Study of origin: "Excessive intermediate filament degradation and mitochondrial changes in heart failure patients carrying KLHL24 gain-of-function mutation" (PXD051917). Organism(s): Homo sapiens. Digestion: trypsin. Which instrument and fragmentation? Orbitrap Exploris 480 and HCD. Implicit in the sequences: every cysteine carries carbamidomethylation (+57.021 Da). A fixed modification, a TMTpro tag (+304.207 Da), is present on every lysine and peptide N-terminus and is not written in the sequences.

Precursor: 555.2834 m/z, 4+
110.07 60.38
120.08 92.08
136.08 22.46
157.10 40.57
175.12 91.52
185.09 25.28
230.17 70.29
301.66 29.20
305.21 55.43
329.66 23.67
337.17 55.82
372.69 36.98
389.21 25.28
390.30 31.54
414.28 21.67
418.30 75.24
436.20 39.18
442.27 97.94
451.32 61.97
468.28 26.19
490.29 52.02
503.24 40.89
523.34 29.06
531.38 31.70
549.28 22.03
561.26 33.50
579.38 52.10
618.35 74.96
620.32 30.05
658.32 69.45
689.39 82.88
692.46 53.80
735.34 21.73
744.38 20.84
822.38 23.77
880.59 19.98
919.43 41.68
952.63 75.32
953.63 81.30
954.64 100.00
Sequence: NAAGAISPPSEPSDAITCR
Match probability: 0.99
PTMs: only the fixed ones; Error: +1.1 ppm; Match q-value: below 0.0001; Protein match: Titin (TTN, Q8WZ42); Position in protein: 22362-22380
Assignments:
- 175.12: y1
- 301.66: y5-H2O²⁺
- 305.21: whole tag
- 436.20: y3
- 490.29: b2
- 549.28: y4
- 618.35: b4
- 620.32: y5
- 689.39: b5
- 735.34: y6
- 822.38: y7
- 919.43: y8